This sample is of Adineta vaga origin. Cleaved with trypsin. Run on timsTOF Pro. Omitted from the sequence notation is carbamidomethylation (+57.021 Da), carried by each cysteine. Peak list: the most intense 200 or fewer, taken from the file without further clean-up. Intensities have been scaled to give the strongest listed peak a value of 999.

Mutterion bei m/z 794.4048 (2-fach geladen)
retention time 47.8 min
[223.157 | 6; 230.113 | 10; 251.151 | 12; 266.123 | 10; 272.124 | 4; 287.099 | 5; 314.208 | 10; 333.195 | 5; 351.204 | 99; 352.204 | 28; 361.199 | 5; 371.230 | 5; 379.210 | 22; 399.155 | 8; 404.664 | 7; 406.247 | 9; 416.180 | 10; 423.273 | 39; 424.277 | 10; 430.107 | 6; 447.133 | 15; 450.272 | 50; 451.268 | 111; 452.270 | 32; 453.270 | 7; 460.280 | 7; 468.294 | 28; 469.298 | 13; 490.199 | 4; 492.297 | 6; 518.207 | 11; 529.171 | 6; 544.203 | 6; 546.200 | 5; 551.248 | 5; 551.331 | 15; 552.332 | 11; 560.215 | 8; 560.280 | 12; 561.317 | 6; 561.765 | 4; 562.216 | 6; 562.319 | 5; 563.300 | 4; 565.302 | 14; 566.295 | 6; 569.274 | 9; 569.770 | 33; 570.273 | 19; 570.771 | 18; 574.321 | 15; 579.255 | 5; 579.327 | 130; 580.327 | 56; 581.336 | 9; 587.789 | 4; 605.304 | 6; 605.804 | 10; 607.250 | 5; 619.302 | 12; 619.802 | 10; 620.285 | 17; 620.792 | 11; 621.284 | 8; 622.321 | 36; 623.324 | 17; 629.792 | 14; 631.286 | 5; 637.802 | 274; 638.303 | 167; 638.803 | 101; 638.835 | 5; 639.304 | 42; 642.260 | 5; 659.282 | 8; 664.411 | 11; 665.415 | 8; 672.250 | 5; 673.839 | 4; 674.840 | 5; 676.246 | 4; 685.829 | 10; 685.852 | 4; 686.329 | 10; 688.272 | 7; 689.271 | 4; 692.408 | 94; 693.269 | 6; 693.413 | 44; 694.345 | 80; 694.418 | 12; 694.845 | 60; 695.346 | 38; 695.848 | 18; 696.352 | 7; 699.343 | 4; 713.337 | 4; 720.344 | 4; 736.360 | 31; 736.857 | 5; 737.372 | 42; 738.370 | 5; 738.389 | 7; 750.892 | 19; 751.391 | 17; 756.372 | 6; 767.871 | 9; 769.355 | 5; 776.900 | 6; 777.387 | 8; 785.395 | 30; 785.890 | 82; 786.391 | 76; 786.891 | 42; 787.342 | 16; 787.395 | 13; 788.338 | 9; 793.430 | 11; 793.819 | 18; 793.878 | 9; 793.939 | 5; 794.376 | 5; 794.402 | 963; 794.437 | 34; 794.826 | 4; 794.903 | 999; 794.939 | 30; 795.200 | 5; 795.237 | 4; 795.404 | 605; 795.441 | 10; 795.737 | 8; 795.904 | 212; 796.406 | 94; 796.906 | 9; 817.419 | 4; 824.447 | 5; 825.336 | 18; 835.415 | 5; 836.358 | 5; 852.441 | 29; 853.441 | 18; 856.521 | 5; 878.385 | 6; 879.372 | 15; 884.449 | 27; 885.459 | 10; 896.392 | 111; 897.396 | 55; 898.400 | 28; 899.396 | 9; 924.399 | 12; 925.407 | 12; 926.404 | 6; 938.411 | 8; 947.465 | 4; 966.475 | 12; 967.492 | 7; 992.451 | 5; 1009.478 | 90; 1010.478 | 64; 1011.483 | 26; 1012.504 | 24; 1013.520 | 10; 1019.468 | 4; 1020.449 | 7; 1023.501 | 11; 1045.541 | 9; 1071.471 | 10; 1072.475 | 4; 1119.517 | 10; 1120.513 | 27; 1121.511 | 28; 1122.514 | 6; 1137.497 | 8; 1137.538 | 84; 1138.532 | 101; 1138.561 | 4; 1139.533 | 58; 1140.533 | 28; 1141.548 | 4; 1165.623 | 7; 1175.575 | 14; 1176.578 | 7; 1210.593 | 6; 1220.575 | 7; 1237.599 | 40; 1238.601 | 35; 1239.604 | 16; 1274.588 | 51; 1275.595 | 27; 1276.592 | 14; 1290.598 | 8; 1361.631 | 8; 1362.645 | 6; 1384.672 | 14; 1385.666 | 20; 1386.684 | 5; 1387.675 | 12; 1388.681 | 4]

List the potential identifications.
SLIHQICNGDVFGK, confident

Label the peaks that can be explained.
ion	m/z
internal-IH-CO	223.157
internal-IH	251.151
internal-HQ	266.123
internal-GDV	272.124
internal-NGD	287.099
b3+	314.208
y3-H2O+	333.195
y3+	351.204
y3+ iso1	352.204
internal-IHQ	379.210
a4+	423.273
a4+ iso1	424.277
internal-CNGD	447.133
y4+	450.272
b4+	451.268
b4+ iso1	452.270
b4+ iso2	453.270
internal-LIHQ	492.297
a5+	551.331
a5+ iso1	552.332
b5-H2O+	561.317
y5+	565.302
y10++	569.274
b10++	569.770
b10++ iso1	570.273
b10++ iso2	570.771
b5+	579.327
b5+ iso1	580.327
b11++	619.302
b11++ iso1	619.802
y6+	622.321
y6+ iso1	623.324
y11++	637.802
y11++ iso1	638.303
y11++ iso2	638.803
y11++ iso3	639.304
a6+	664.411
a6+ iso1	665.415
y12-NH3++	685.829
y12-NH3++ iso1	686.329
b6+	692.408
b6+ iso1	693.413
y12++	694.345
b6+ iso2	694.418
y12++ iso1	694.845
y12++ iso2	695.346
y12++ iso3	695.848
y7+	736.360
y13++	750.892
y13++ iso1	751.391
prec-H2O++	785.395
prec-NH3++	785.890
prec-NH3++ iso1	786.391
prec-NH3++ iso2	786.891
prec-NH3++ iso3	787.395
prec++	794.402
prec++ iso1	794.903
a7+	824.447
b7-NH3+	835.415
b7+	852.441
b7+ iso1	853.441
y8-H2O+	878.385
y8-NH3+	879.372
y8+	896.392
y8+ iso1	897.396
y8+ iso2	898.400
y8+ iso3	899.396
b8+	966.475
y9-NH3+	992.451
y9+	1009.478
y9+ iso1	1010.478
y9+ iso2	1011.483
b9+	1023.501
y10-H2O+	1119.517
b10-H2O+	1120.513
b10-NH3+	1121.511
b10-NH3+ iso1	1122.514
y10+	1137.538
b10+	1138.532
b10+ iso1	1139.533
b10+ iso2	1140.533
b11-NH3+	1220.575
b11+	1237.599
b11+ iso1	1238.601
b11+ iso2	1239.604
y11+	1274.588
y11+ iso1	1275.595
y11+ iso2	1276.592
b12+	1384.672
b12+ iso1	1385.666
y12+	1387.675
y12+ iso1	1388.681